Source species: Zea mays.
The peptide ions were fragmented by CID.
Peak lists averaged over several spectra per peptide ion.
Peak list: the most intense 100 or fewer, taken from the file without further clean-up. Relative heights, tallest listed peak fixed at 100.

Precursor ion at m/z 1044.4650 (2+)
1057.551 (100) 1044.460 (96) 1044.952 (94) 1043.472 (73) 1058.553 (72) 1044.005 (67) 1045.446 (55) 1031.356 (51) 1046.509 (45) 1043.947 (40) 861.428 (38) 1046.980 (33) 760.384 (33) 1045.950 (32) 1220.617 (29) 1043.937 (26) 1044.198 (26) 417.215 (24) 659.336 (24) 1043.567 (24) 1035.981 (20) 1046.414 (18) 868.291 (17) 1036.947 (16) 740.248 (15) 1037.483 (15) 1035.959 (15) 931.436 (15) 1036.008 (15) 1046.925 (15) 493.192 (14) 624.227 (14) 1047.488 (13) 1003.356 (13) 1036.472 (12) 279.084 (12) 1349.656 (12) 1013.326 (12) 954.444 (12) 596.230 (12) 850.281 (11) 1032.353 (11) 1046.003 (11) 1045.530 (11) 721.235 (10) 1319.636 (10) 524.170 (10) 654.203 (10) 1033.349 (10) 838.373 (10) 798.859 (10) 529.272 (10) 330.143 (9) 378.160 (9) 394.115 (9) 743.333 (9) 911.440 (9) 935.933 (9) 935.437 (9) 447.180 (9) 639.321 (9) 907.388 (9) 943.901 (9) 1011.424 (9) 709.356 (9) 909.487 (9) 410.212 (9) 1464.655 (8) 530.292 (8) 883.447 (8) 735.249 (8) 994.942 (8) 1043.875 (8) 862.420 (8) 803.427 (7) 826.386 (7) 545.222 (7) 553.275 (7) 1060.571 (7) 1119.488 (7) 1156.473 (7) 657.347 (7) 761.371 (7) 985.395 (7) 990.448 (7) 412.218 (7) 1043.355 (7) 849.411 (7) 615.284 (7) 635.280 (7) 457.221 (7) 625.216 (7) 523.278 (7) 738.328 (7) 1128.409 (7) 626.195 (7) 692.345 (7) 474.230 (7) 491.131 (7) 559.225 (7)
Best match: N(+0.98)YVDMDEYPVTTELQNR
Reliability: firm
Mods: deamidation on N1
Molecular formula: C89H134N22O34S
Calculated monoisotopic mass: 2086.9154 Da
Backbone bonds with an ion: 12 of 16
Stretches of unproven order: N1-V3, Q15-R17
Assignments: 378.160 = b3; 417.215 = y3; 491.131 = internal DMDE; 493.192 = b4; 529.272 = y9++; 530.292 = y4; 596.230 = a5; 624.227 = b5; 659.336 = y5; 721.235 = b6-H2O; 760.384 = y6; 850.281 = b7-H2O; 861.428 = y7; 862.420 = y7 13C; 868.291 = b7; 1003.356 = a8; 1013.326 = b8-H2O; 1031.356 = b8; 1032.353 = b8 13C; 1033.349 = b8 13C2; 1035.959 = prec-NH3++; 1036.472 = prec-NH3++ 13C; 1044.460 = prec++; 1044.952 = prec++ 13C; 1045.446 = prec++ 13C2; 1045.950 = prec++ 13C3; 1057.551 = y9; 1058.553 = y9 13C; 1128.409 = b9; 1220.617 = y10; 1349.656 = y11; 1464.655 = y12